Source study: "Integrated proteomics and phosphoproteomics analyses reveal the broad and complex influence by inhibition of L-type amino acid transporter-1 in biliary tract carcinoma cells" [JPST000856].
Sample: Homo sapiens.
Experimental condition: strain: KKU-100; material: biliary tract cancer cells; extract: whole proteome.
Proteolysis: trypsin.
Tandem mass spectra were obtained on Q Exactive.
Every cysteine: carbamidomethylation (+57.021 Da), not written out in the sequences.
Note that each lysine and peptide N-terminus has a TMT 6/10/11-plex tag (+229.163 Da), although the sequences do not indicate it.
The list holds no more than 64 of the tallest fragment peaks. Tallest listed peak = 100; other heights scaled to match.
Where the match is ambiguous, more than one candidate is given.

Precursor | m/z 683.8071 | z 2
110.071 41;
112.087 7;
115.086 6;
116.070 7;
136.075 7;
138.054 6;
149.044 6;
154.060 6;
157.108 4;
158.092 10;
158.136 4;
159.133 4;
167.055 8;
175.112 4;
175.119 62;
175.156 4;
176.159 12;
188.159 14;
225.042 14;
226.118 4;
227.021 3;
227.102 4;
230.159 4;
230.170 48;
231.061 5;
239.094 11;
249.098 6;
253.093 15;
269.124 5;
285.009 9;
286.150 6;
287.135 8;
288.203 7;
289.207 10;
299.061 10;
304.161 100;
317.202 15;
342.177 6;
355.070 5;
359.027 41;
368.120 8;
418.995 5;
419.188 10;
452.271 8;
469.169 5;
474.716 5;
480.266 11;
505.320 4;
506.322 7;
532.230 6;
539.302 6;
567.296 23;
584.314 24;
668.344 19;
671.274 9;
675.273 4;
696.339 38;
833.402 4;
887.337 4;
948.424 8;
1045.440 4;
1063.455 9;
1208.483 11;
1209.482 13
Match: SYSEHDDER, almost certain, 99%
Elemental formula: C53[13C]4H84N15[15N]O23; Monoisotopic mass: 1365.6000 Da; Precursor error: -0.2 ppm; Matched intensity: 65%; Backbone bonds with an ion: 8 of 8; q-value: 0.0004; Species: Homo sapiens; Observed mass: 1365.600 Da
Fragment annotation:
175.119: y_1 +R
304.161: y_2 +E
419.188: y_3 +D
671.274: y_5 +HD
317.202: b_1 +S
480.266: b_2 +Y
567.296: b_3 +S
696.339: b_4 +E
833.402: b_5 +H
948.424: b_6 +D
474.716: b_6++
1063.455: b_7 +D
532.230: b_7++
157.108: y_1-H2O
158.092: y_1-NH3
286.150: y_2-H2O
287.135: y_2-NH3
1045.440: b_7-H2O
289.207: a_1
452.271: a_2
539.302: a_3
668.344: a_4
231.061: DD internal
253.093: HD internal
368.120: HDD internal
469.169: SEHD internal
110.071: immonium H
112.087: immonium R-NH3
136.075: immonium Y
230.170: cleaved tag